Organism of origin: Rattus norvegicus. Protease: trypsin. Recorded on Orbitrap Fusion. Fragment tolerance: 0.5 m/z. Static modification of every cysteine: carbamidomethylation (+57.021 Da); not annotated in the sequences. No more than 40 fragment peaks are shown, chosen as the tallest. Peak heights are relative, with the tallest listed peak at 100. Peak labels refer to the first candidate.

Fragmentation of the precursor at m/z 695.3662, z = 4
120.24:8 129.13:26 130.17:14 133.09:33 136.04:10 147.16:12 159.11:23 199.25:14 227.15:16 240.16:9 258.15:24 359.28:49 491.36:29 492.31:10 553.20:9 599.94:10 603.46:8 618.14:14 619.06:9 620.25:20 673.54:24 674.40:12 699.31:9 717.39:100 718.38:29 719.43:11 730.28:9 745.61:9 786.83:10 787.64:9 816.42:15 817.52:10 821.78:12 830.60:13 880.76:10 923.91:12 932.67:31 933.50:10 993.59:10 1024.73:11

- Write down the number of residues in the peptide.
  The peptide has 27 residues.

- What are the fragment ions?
  y1 (147.16), y5 (491.36), y6 (620.25), y7 (717.39), y7++ (359.28), y8 (816.42), b10 (993.59), b13++ (673.54), b14++ (730.28), b15++ (786.83), b16++ (830.60), b18++ (932.67), y1-H2O (129.13), y7-H2O (699.31), b3-H2O (258.15), Imm-F (120.24), y5 M+1 (492.31), y7 M+1 (718.38), y8 M+1 (817.52)

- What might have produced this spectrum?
  SSTVGPTHLLSHQINSFGVVPESGSLK (confidence 99%)

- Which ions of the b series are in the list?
  b10, b13, b14, b15, b16 and b18.

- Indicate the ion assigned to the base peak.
  The signal at m/z 717.39 is annotated y7: the last 7 residues (PESGSLK), charge 1+.

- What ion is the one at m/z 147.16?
  m/z 147.16 is assigned as y1, that is, the last residue (K), charge 1+.

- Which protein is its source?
  Rab11 family-interacting protein 2 (Rab11fip2, A0A8I6A8W0), residues 243 to 269; it is shared, with other genes numbering 1.